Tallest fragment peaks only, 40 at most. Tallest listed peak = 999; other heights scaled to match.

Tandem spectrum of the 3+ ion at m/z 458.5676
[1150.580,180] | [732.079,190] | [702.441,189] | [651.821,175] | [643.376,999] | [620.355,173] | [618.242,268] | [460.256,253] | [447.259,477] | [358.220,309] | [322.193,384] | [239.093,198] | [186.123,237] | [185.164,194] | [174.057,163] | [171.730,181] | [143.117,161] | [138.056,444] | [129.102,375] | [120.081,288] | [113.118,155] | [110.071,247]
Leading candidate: AM(+15.99)FDHIPVGVGSK
Confidence: 0.80
Close rivals: anything else, 0.20
Peak identities: 447.259 y5, 643.376 y7, 322.193 y7^2, 651.821 y12^2, 618.242 b5, 129.102 y1-H2O, 110.071 immonium H, 120.081 immonium F

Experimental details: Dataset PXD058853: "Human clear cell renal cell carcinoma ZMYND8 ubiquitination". Organism of origin: Homo sapiens. Experimental condition: strain: HEK293T; material: cell lysate immunoprecipitate; genotype: overexpression of tagged ZMYND8, ubiquitin and SPOP. The proteins had been digested by trypsin. Tandem mass spectra were obtained on LTQ Orbitrap Elite. Charge deconvolution was applied to those fragments whose charge was readable.